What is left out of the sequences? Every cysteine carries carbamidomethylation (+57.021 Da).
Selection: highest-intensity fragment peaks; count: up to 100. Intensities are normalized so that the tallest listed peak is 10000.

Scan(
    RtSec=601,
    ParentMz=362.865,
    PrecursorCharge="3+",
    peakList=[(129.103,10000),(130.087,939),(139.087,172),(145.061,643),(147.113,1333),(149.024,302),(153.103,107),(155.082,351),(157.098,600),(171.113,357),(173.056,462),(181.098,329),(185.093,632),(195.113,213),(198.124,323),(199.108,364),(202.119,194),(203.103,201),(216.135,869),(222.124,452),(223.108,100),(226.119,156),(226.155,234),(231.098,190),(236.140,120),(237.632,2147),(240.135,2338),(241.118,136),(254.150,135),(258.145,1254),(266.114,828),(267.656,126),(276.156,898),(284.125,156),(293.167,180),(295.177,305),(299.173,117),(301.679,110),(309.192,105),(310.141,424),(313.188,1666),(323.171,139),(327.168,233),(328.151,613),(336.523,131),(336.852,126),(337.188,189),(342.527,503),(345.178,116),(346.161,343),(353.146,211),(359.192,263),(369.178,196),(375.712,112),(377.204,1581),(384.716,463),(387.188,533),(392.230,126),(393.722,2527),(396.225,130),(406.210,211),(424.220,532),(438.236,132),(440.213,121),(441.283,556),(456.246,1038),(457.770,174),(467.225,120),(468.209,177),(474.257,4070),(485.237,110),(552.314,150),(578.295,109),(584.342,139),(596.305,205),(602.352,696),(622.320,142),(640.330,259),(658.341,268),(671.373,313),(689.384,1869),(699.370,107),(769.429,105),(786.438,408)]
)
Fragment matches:
y1: 147.113
y2: 276.156
y3: 377.204
y4: 474.257
y4++: 237.632
y5: 602.352
y5++: 301.679
y6: 689.384
y7: 786.438
y7++: 393.722
y8++: 457.770
b1: 173.056
b4: 485.237
y1-H2O: 129.103
y1-NH3: 130.087
y2-H2O: 258.145
y3-H2O: 359.192
y4-H2O: 456.246
y5-H2O: 584.342
y5-NH3++: 293.167
y6-H2O: 671.373
y7-H2O++: 384.716
b2-NH3: 284.125
b4-H2O: 467.225
b4-NH3: 468.209
b5-NH3: 596.305
a1: 145.061
PS-CO internal: 157.098
PT-CO internal: 171.113
PT-H2O internal: 181.098
PS internal: 185.093
SK-H2O internal: 198.124
PT internal: 199.108
TE-CO internal: 203.103
SK internal: 216.135
KP internal: 226.155
TE internal: 231.098
KPS-H2O internal: 295.177
PTE-H2O internal: 310.141
KPS internal: 313.188
PTE internal: 328.151
KPSK internal: 441.283
PSKPTE internal: 640.330
Candidate peptides:
  [Carbamyl]-EKPSKPTEK | 0.99
Calculated mass: 1085.5717 Da
Matched intensity: 79%
Source protein: Calpastatin (CAST, P20810)
Protein positions: 383-391
Organism: Homo sapiens
Observed mass: 1085.573 Da
Order not fixed by the main ion series: none

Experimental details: Sample origin: Homo sapiens. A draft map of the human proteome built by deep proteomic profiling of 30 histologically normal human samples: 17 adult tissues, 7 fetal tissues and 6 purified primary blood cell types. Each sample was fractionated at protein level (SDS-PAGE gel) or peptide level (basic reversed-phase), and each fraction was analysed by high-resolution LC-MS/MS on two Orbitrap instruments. The sample: clinical group: histologically normal; time: adult; material: monocytes; extract: basic reversed-phase peptide fractionation; method: basic reversed-phase fractionation, LTQ Orbitrap Elite; fraction: 18. Digested with trypsin. Which fragmentation method? HCD.